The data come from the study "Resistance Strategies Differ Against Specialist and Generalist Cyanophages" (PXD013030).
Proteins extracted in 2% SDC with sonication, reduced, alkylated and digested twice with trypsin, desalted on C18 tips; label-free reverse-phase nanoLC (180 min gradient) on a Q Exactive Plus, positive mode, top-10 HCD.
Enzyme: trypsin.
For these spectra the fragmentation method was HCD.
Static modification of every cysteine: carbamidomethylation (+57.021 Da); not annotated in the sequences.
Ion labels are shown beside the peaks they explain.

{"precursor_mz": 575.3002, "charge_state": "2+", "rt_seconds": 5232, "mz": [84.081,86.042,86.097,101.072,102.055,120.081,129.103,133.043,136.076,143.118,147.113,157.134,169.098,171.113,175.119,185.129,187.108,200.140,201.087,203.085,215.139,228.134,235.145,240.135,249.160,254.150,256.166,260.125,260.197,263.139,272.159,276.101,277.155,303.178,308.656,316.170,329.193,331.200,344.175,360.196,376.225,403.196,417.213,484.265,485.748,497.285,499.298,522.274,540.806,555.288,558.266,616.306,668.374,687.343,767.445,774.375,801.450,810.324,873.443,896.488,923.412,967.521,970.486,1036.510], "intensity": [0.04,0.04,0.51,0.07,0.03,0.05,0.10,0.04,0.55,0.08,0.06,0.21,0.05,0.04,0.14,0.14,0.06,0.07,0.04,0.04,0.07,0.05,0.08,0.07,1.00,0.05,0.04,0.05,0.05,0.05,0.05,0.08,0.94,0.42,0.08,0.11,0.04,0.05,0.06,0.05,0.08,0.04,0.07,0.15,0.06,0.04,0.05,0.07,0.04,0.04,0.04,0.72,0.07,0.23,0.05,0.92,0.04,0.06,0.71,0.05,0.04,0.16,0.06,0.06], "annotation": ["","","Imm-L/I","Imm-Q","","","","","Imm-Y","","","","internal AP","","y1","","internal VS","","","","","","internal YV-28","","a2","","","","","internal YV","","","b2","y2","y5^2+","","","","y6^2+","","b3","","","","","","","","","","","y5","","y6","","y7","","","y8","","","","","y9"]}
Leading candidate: LYVSAPTDQR
How sure: high, 99%
Other contenders: none
Monoisotopic mass: 1148.5826 Da
Error: +2.8 ppm
Intensity explained: 70%
Bond coverage: 7 of 9
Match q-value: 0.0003
Observed mass: 1148.586 Da